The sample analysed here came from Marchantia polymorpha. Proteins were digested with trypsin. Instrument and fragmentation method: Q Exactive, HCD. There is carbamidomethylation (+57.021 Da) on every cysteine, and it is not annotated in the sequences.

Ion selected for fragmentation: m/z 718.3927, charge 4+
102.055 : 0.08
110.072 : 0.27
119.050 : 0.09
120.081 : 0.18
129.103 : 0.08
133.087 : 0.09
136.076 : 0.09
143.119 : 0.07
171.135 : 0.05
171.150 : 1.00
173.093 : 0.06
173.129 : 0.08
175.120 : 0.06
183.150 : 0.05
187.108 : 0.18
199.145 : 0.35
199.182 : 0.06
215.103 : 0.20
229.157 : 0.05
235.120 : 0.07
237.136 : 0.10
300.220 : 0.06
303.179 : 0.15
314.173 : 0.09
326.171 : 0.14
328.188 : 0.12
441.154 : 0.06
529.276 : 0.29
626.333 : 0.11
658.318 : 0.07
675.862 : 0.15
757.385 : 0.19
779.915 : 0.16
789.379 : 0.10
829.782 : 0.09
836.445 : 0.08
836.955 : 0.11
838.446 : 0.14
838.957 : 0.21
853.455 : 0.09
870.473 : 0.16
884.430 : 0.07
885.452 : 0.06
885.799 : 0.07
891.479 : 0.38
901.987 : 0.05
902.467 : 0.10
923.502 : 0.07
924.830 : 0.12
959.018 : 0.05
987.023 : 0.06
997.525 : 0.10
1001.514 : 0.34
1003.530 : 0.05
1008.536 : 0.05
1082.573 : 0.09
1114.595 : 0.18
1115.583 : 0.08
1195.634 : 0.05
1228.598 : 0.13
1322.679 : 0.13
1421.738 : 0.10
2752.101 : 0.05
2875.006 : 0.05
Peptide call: VVDAIRPTTELPLDVHLMIVEPEQR (0.99)
Chemical formula: C127H212N34O39S | Explained intensity: 58% | Backbone bonds with an ion: 13 of 24 | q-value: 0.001 | Measured neutral mass: 2869.542 Da | Termini: one end was not made by the enzyme | Order taken from the database: A4-L11, P12-D14, P22-E23
Peak labels:
102.055,E immonium
110.072,H immonium
171.150,a2
175.120,y1
187.108,int(VD-CO)
199.145,b2
215.103,int(VD)
237.136,int(VH)
303.179,y2
314.173,b3
326.171,int(PLD)
328.188,int(LDV)
529.276,y4
626.333,y10 2+
658.318,y5
675.862,y11 2+
757.385,y6
838.446,y14 2+
870.473,y7
891.479,y23 3+
1001.514,y8
1114.595,y9